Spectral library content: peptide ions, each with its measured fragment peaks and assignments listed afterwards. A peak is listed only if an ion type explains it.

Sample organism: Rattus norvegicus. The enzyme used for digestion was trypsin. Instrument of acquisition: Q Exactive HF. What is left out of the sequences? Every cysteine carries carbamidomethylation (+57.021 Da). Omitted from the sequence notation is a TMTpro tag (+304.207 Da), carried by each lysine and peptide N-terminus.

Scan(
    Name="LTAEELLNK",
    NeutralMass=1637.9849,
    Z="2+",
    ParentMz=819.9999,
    mzs=[305.214,390.303,418.298,431.177,451.320,519.346,548.337,562.388,565.363,572.372,590.383,678.447,691.433,719.426,791.530,810.994,848.468,902.563,920.573,933.557,961.552,1046.642,1049.618,1074.636,1120.654,1160.685,1188.679,1204.678,1221.701,1638.992],
    intensities=[0.12,0.07,0.19,0.01,0.12,0.09,0.02,0.01,0.18,0.01,0.07,0.14,0.02,0.13,0.10,0.05,0.27,0.01,0.08,0.04,0.28,0.02,0.06,0.19,0.06,0.01,0.08,0.01,0.13,1.00],
    assignment=["intact tag","a1","b1","internal TAEE","y1","b2","y2-NH3","a3","y2","b3-H2O","b3","y3","a4","b4","y4","precursor-H2O 2+","b5","y5-H2O","y5","a6","b6","a7","y6","b7","y7","a8","b8","y8-NH3","y8","precursor"]
)
ID confidence: almost certain

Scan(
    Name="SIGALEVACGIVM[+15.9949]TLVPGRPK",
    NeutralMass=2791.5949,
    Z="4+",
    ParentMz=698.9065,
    mzs=[197.128,243.134,305.214,331.143,451.320,505.331,548.374,562.352,633.389,746.473,858.548,875.516,957.617,974.584,1070.701,1171.749,1254.786,1318.784,1353.855,1417.853,1466.938,1523.960,1530.938,1587.958,1683.989,1747.992,1819.026],
    intensities=[0.07,0.08,0.07,0.09,0.36,0.07,0.10,0.15,0.75,0.57,0.73,1.00,0.24,0.31,0.15,0.30,0.26,0.28,0.37,0.38,0.09,0.21,0.08,0.24,0.19,0.23,0.14],
    assignment=["internal VP","internal LE","intact tag","internal VAC","y1","b2","y2","b3","b4","b5","y5","b6","y6","b7","y7","y8","y9-CH4SO","y9","y10-CH4SO","y10","y11-CH4SO","y12-CH4SO","y11","y12","y13-CH4SO","y13","y14"]
)
ID confidence: almost certain